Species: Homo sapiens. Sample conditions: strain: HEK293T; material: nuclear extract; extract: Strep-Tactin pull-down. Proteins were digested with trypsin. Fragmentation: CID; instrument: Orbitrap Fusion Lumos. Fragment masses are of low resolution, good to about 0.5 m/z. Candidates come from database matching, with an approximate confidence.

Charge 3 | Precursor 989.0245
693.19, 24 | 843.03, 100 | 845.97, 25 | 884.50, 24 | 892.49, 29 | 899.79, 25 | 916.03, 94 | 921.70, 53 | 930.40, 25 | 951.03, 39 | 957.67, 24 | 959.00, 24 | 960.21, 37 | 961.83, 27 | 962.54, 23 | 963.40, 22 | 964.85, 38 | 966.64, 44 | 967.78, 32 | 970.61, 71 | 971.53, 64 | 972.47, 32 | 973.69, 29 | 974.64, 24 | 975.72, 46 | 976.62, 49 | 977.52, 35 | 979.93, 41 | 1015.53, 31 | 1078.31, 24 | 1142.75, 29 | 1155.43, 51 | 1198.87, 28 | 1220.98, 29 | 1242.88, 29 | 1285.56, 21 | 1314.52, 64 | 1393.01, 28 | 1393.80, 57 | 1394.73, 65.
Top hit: TTC[Carbamidomethyl]YRPSC[Carbamidomethyl]C[Carbamidomethyl]VSTC[Carbamidomethyl]C[Carbamidomethyl]R[Deamidated]PTC[Carbamidomethyl]SSGSC[Carbamidomethyl]C[Carbamidomethyl] - speculative
Annotation: 921.70 (y22+++), 970.61 (y16++), 975.72 (b15++), 1015.53 (y9), 1142.75 (y19++), 1155.43 (b18++ or y10-NH3), 1198.87 (b19++), 1285.56 (b10)